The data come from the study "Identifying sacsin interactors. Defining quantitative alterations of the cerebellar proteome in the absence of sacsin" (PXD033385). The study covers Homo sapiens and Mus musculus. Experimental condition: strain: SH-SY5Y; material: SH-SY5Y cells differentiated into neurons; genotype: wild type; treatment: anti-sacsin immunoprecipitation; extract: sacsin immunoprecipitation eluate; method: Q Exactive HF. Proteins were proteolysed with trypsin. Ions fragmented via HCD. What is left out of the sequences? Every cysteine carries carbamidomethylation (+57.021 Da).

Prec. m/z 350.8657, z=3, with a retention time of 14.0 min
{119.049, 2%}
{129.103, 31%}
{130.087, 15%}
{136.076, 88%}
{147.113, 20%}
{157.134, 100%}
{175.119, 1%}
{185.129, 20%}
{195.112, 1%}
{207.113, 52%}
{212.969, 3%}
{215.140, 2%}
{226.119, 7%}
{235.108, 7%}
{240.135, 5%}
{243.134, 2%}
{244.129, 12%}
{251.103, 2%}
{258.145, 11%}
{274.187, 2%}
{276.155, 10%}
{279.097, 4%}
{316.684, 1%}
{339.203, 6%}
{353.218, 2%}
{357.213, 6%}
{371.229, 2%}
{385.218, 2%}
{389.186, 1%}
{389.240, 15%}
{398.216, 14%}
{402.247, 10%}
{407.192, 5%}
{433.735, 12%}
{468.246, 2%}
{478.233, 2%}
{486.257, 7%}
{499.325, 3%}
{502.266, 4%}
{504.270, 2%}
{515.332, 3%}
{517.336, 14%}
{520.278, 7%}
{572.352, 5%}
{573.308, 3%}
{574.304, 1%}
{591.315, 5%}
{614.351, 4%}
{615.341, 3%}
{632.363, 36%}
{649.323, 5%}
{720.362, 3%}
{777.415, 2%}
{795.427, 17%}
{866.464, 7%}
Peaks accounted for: [(129.103, "y(1)-H2O"), (130.087, "y(1)-NH3"), (136.076, "Imm-Y"), (147.113, "y(1)"), (157.134, "a(2)"), (185.129, "b(2)"), (207.113, "internal AY-CO"), (215.140, "internal LE-CO"), (235.108, "internal AY"), (243.134, "internal LE"), (244.129, "internal DK"), (251.103, "internal YD-CO"), (258.145, "y(2)-H2O"), (276.155, "y(2)"), (279.097, "internal YD"), (316.684, "y(5)^2"), (357.213, "internal DKL"), (371.229, "y(3)-H2O"), (389.240, "y(3)"), (398.216, "y(6)^2"), (407.192, "internal YDK"), (433.735, "y(7)^2"), (478.233, "internal AYDK"), (486.257, "internal DKLE"), (499.325, "y(4)-H2O"), (517.336, "y(4)"), (520.278, "internal YDKL"), (614.351, "y(5)-H2O"), (615.341, "y(5)-NH3"), (632.363, "y(5)"), (777.415, "y(6)-H2O"), (795.427, "y(6)"), (866.464, "y(7)")]
Candidates, best first:
  ALAYDKLEK 0.99
Modified residues: none
Chemical formula: C48H79N11O15
Monoisotopic mass: 1049.5757 Da
Matched intensity: 88%
Backbone bonds with an ion: 7 of 8
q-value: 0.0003
Source protein: Myosin-10 (MYH10, P35580)
Position in protein: 1412-1420
Species: Homo sapiens
Measured neutral mass: 1049.575 Da
Order not fixed by the main ion series: A1-L2